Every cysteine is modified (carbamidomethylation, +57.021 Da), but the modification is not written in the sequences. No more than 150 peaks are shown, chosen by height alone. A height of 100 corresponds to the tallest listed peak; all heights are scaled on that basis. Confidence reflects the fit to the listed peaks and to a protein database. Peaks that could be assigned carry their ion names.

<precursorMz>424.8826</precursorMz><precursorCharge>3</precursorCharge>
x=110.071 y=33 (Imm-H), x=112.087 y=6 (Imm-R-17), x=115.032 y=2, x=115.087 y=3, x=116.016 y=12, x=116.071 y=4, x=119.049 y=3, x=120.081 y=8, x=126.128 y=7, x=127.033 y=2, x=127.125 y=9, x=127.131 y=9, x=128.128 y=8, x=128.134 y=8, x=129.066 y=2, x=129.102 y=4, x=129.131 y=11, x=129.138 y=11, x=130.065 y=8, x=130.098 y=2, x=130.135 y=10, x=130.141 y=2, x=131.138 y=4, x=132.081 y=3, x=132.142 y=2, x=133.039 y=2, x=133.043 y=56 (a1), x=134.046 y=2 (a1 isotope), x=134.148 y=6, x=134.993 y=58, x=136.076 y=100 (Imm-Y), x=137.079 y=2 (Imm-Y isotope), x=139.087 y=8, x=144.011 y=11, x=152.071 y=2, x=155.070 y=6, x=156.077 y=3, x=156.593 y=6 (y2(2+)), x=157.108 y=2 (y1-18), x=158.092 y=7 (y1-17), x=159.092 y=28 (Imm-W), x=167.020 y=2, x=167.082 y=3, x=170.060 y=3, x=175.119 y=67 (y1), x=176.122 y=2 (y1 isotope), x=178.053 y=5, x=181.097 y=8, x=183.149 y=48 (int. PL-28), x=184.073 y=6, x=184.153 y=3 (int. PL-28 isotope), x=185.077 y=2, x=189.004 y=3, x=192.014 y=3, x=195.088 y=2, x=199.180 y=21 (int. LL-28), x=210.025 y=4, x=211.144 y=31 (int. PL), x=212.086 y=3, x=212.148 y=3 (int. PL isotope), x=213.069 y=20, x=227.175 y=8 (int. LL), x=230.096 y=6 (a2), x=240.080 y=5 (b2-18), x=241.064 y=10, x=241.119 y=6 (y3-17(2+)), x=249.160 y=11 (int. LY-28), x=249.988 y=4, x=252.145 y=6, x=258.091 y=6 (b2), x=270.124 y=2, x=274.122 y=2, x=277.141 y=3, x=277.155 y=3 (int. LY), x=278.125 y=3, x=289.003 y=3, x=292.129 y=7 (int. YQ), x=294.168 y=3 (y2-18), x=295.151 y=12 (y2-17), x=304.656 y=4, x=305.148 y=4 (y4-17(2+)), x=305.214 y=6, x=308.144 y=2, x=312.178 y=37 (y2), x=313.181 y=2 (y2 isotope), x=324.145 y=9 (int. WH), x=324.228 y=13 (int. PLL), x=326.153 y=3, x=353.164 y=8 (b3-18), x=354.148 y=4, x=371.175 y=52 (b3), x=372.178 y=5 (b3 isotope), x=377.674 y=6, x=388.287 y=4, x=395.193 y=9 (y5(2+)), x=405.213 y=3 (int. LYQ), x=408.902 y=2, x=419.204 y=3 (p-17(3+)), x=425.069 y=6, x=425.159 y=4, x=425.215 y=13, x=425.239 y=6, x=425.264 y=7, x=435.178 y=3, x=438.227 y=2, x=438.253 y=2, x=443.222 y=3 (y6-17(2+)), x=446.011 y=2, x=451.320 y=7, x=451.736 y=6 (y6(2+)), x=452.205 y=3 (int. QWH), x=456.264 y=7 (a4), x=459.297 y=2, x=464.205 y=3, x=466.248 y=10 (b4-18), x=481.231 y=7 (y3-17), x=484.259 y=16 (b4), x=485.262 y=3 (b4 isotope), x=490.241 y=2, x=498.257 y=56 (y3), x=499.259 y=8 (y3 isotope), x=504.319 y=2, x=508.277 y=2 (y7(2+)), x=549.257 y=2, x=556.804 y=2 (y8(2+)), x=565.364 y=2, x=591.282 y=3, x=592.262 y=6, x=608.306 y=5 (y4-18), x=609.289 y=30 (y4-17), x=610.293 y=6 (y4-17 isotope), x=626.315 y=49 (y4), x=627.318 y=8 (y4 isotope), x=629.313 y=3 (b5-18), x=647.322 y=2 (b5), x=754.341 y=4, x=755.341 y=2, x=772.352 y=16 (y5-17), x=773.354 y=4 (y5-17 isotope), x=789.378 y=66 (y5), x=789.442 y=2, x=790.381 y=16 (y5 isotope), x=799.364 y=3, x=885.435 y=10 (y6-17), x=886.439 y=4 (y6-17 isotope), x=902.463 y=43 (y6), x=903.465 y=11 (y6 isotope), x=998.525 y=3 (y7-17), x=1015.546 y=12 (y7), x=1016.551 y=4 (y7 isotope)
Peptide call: CPLLYQWHR (99%)
Precursor error: +2.1 ppm
Intensity explained: 70%
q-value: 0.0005
From protein: LanC-like protein 2 (Lancl2, Q9JJK2)
Measured neutral mass: 1271.626 Da

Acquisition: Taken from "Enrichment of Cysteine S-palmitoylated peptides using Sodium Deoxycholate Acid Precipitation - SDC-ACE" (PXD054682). Species in the dataset: Acyrthosiphon pisum and Mus musculus. Conditions of this sample: material: tissue membrane protein fraction (pooled TMT mix of six tissues); tmt channels: kidney, heart, brain, liver, brown adipose tissue, white adipose tissue (2 replicates each), tissue mixture; extract: SDC-ACE enriched de-palmitoylated peptides; method: TMTpro labelling, high pH RP fractionation, Orbitrap Exploris 480, HCD; fraction: high pH fraction 03. Proteolytic enzyme: trypsin. MS/MS fragmentation: HCD.